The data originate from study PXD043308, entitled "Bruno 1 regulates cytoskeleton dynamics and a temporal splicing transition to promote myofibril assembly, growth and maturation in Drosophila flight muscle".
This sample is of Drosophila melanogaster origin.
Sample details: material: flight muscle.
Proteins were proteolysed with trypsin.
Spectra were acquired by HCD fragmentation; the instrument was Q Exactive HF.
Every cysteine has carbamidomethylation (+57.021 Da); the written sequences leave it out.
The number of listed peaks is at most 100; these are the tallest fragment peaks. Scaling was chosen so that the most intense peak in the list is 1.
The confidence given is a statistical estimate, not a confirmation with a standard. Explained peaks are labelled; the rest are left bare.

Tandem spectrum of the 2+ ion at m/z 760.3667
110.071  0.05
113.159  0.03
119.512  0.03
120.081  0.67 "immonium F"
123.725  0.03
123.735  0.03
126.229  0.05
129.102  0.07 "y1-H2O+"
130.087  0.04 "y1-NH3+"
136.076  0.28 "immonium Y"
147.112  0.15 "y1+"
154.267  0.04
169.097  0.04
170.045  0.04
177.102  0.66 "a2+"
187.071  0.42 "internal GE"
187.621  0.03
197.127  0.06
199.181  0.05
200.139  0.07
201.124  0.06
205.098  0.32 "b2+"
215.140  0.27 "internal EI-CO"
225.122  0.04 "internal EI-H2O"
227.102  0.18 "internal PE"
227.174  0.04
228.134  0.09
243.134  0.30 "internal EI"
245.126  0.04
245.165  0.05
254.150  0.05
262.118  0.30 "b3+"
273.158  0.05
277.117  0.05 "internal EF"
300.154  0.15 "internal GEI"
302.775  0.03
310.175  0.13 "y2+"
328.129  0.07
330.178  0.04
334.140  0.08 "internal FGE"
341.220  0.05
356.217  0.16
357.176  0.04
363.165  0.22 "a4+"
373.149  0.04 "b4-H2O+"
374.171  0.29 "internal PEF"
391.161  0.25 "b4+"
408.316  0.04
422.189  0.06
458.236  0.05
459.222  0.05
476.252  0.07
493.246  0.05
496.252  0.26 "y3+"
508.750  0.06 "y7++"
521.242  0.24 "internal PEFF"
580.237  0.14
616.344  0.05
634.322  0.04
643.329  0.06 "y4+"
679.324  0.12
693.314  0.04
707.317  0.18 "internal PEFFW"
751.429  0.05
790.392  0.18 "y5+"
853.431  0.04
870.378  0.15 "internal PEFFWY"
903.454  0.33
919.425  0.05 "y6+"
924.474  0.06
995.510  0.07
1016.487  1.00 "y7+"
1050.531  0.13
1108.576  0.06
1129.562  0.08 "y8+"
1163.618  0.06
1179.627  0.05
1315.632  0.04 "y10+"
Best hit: GFGEIPEFFWYK 99%
Modifications: none
Molecular formula: C78H98N14O18
Intensity explained: 71%
Protein's organism: Drosophila melanogaster
Peptide ends: one end was not made by the enzyme
Order taken from the database: G1-F2